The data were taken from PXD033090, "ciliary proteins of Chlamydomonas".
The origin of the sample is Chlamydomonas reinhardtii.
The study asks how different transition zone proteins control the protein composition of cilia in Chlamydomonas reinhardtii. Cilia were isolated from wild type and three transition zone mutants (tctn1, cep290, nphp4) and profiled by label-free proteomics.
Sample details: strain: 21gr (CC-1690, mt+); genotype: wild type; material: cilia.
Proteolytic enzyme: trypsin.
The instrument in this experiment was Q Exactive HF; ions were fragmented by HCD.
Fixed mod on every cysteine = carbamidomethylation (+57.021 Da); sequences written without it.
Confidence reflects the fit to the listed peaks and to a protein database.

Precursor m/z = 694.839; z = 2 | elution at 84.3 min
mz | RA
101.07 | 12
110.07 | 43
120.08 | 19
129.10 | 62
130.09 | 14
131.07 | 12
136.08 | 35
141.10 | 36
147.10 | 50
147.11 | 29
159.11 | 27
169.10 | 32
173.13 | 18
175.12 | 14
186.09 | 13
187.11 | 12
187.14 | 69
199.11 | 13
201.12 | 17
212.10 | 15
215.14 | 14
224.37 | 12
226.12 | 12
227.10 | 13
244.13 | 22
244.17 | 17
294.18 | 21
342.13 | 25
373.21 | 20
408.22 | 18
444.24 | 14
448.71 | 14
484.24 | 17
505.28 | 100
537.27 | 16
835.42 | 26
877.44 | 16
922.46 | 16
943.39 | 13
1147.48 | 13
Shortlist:
1) APEDVGN(+0.98)SIPNFK, 95%
Modified residues: deamidation on N7
Chemical formula: C61H93N15O22
Calculated monoisotopic mass: 1387.6620 Da
Bonds covered: 6 of 12
Protein: Uncharacterized protein (CHLRE_03g200700v5, A0A2K3DZF0)
Residues: 23-35
Organism: Chlamydomonas reinhardtii
Measured neutral mass: 1387.663 Da
Residues the ladder does not order: A1-P2, E3-V5, G6-I9
Ion assignments:
mz,ion
120.08,imm F
129.10,y1-H2O
130.09,y1-NH3
141.10,a2
147.11,y1
169.10,b2
294.18,y2
342.13,int. PED
408.22,y3
505.28,y4
537.27,y10-H2O(2+)
877.44,y8